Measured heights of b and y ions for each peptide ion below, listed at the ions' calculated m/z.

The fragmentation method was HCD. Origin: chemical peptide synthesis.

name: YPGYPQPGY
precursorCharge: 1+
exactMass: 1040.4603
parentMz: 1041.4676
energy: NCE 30
x: [239.103, 261.123, 318.145, 336.155, 481.208, 561.267, 578.261, 706.320, 724.330, 878.404]
h: [5, 7, 31, 100, 18, 20, 3, 25, 4, 9]
assignment: ["y2", "b2", "b3", "y3", "b4", "y5", "b5", "b6", "y6", "y8"]

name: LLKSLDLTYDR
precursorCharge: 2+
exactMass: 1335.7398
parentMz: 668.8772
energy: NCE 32
x: [175.119, 227.175, 290.146, 355.270, 442.302, 453.209, 554.257, 555.386, 555.793, 612.335, 667.341, 670.413, 782.368, 895.452, 982.484, 1110.579, 1223.663]
h: [20, 5, 2, 3, 9, 4, 10, 2, 47, 8, 28, 2, 28, 27, 100, 31, 3]
assignment: ["y1", "b2", "y2", "b3", "b4", "y3", "y4", "b5", "y9 2+", "y10 2+", "y5", "b6", "y6", "y7", "y8", "y9", "y10"]

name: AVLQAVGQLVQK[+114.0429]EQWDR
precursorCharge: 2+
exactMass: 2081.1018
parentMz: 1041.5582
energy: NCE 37
x: [171.113, 175.119, 284.197, 290.146, 412.255, 476.225, 483.293, 582.361, 604.284, 733.326, 975.464, 1103.523, 1202.591, 1315.675, 1443.734, 1500.755, 1599.824, 1670.861]
h: [34, 31, 19, 6, 20, 11, 23, 5, 24, 19, 27, 41, 51, 36, 19, 100, 36, 21]
assignment: ["b2", "y1", "b3", "y2", "b4", "y3", "b5", "b6", "y4", "y5", "y6", "y7", "y8", "y9", "y10", "y11", "y12", "y13"]

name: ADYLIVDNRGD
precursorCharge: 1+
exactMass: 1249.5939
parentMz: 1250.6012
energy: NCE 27
x: [347.167, 350.135, 461.210, 463.219, 576.237, 788.390, 1060.542, 1064.537, 1117.564]
h: [2, 3, 92, 8, 5, 4, 12, 100, 10]
assignment: ["y3", "b3", "y4", "b4", "y5", "y7", "b9", "y9", "b10"]

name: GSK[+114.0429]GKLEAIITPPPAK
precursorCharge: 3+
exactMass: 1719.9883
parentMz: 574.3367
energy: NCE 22
x: [145.061, 147.113, 255.158, 305.682, 315.203, 362.224, 387.199, 407.725, 412.255, 418.766, 443.243, 499.785, 509.308, 556.327, 572.315, 606.851, 610.356, 655.377, 667.906, 685.399, 703.904, 723.440, 788.975, 814.442, 836.524, 885.479, 907.561, 998.563, 1111.647, 1212.695]
h: [1, 3, 8, 11, 2, 12, 4, 8, 8, 4, 27, 97, 94, 68, 2, 66, 100, 2, 7, 5, 2, 60, 2, 8, 7, 23, 4, 31, 5, 2]
assignment: ["b2", "y1", "y5 2+", "y6 2+", "y3", "y7 2+", "b3", "b7 2+", "y4", "y8 2+", "b8 2+", "b9 2+", "y5", "b10 2+", "b5", "b11 2+", "y6", "b12 2+", "y13 2+", "b6", "b13 2+", "y7", "y14 2+", "b7", "y8", "b8", "y9", "b9", "b10", "b11"]

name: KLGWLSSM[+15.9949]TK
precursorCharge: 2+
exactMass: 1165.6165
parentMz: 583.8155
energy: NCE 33
x: [147.113, 242.186, 248.160, 299.208, 395.196, 482.228, 485.287, 569.260, 598.371, 682.344, 685.403, 772.435, 868.423, 919.471, 925.445, 1020.518, 1038.529]
h: [19, 26, 26, 9, 14, 23, 9, 60, 12, 53, 5, 7, 16, 5, 100, 9, 47]
assignment: ["y1", "b2", "y2", "b3", "y3", "y4", "b4", "y5", "b5", "y6", "b6", "b7", "y7", "b8", "y8", "b9", "y9"]

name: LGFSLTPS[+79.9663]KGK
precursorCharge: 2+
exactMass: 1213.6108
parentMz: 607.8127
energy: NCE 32
x: [147.113, 171.113, 204.134, 318.181, 332.229, 405.213, 449.226, 518.297, 522.760, 596.280, 619.345, 697.328, 810.412, 897.444]
h: [100, 50, 40, 32, 42, 52, 18, 26, 14, 25, 21, 43, 30, 59]
assignment: ["y1", "b2", "y2", "b3", "y3", "b4", "y8 2+", "b5", "y9 2+", "y5", "b6", "y6", "y7", "y8"]

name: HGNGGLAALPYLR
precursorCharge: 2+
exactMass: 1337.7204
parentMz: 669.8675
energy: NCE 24
x: [175.119, 195.088, 288.203, 309.131, 366.152, 396.212, 423.173, 451.266, 536.258, 548.319, 601.338, 607.295, 678.332, 732.440, 791.416, 803.477, 888.469, 916.561, 973.583, 1030.604, 1051.532, 1144.647, 1164.616, 1201.669]
h: [17, 100, 2, 23, 14, 1, 12, 1, 36, 58, 7, 26, 25, 33, 42, 46, 2, 8, 12, 29, 3, 66, 9, 56]
assignment: ["y1", "b2", "y2", "b3", "b4", "b9 2+", "b5", "y3", "b6", "y4", "y12 2+", "b7", "b8", "y6", "b9", "y7", "b10", "y8", "y9", "y10", "b11", "y11", "b12", "y12"]

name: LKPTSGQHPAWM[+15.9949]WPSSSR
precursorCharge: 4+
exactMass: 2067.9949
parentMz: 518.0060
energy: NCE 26
x: [175.119, 242.186, 267.138, 349.183, 360.177, 401.880, 436.215, 453.208, 512.919, 533.268, 602.317, 609.946, 610.779, 675.835, 719.347, 768.874, 815.365, 849.458, 865.889, 866.383]
h: [2, 20, 23, 6, 3, 2, 17, 2, 2, 100, 13, 24, 5, 44, 11, 6, 7, 1, 4, 6]
assignment: ["y1", "b2", "y5 2+", "y3", "y6 2+", "b11 3+", "y4", "y11 3+", "b13 3+", "y5", "b11 2+", "y16 3+", "y10 2+", "b12 2+", "y6", "b13 2+", "y14 2+", "b8", "y15 2+", "y7"]

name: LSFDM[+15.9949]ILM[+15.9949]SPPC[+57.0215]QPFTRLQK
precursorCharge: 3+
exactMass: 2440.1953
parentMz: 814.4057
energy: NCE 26
x: [147.113, 201.123, 445.266, 463.219, 610.254, 637.837, 686.364, 723.338, 729.880, 803.397, 836.422, 859.939, 889.525, 916.482, 989.999, 1017.584, 1047.513, 1070.490, 1121.047, 1164.563, 1167.542, 1177.615]
h: [6, 23, 16, 13, 13, 3, 84, 16, 65, 52, 3, 100, 39, 39, 26, 6, 26, 6, 29, 19, 6, 6]
assignment: ["y1", "b2", "y7 2+", "b4", "b5", "y10 2+", "y11 2+", "b6", "y12 2+", "y13 2+", "b7", "y14 2+", "y7", "y15 2+", "y16 2+", "y8", "y17 2+", "b9", "y18 2+", "y19 2+", "b10", "y9"]